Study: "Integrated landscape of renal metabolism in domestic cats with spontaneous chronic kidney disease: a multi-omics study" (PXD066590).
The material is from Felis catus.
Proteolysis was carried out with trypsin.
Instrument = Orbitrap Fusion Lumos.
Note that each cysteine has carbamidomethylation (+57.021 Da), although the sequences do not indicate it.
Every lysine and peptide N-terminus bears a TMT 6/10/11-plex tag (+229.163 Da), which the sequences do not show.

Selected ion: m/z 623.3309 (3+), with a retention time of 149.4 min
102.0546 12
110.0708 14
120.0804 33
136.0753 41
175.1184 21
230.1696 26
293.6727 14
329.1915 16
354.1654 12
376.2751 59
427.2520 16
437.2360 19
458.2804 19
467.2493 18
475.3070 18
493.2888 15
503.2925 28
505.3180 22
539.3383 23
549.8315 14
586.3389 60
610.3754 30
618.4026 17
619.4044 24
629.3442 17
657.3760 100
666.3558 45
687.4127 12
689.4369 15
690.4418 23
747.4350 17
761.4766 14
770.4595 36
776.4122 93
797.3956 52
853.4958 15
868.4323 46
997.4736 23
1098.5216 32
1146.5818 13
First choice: DLQALTEAMYTNLR
Confidence in the match: 0.99
Mods: only the fixed ones
Elemental formula: C78[13C]4H135N20[15N]O26S
Error: -0.2 ppm
Matched intensity: 49%
Bond coverage: 10 of 13
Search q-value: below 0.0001
Order not shown by the fragments: D1-L2, T11-L13
Fragment matches: 175.1184 is y1 +R; 503.2925 is y4 +TNL; 666.3558 is y5 +Y; 797.3956 is y6 +M; 868.4323 is y7 +A; 997.4736 is y8 +E; 1098.5216 is y9 +T; 458.2804 is b2 +DL; 586.3389 is b3 +Q; 657.3760 is b4 +A; 770.4595 is b5 +L; 853.4958 is b6-H2O; 102.0546 is imm(E); 136.0753 is imm(Y); 230.1696 is tag ion